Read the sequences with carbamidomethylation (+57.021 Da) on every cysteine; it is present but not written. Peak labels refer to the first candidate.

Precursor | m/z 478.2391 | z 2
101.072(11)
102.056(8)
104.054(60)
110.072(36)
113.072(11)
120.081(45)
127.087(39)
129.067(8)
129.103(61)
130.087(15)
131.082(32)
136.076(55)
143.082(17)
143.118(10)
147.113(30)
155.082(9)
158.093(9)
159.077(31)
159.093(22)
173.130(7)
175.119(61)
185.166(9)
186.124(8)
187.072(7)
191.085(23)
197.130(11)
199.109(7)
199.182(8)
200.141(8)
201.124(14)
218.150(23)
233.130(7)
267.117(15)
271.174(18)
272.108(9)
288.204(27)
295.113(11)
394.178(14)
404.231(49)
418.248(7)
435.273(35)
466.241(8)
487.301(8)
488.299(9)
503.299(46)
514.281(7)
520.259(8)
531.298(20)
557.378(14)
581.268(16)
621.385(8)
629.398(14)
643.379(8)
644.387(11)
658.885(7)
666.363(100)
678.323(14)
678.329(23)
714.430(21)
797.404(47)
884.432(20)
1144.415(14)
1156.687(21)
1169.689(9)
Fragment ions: 666.363 -> y5, 129.103 -> y1-H2O, 104.054 -> imm(M), 136.076 -> imm(Y), 404.231 -> y3, 797.404 -> y6, 503.299 -> y4, 131.082 -> a2, 159.077 -> b2, 147.113 -> y1, 218.150 -> y2, 159.093 -> imm(W), 884.432 -> y7, 267.117 -> internal MY-CO, 130.087 -> y1-NH3, 394.178 -> internal MYV, 201.124 -> y2-NH3, 295.113 -> internal MY, 272.108 -> b3-H2O, 520.259 -> internal YVWA, 200.141 -> y2-H2O
First choice: ASMYVWAK (secure)
Precursor mass error: +0.3 ppm; Matched intensity: 50%; Observed mass: 954.464 Da; Residues the ladder does not order: none

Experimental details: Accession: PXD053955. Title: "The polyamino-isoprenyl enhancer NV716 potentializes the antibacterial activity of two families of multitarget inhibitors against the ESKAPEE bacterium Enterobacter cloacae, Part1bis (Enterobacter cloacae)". The sample originates from Enterobacter cloacae. Sample conditions: strain: ATCC 23355; material: cell lysate; extract: streptavidin enrichment of click-labelled proteins. Cleavage enzyme: trypsin. The mass spectrometer used for acquisition was Q Exactive Plus. Fragment m/z values are singly charged equivalents where a charge could be assigned, and as recorded otherwise.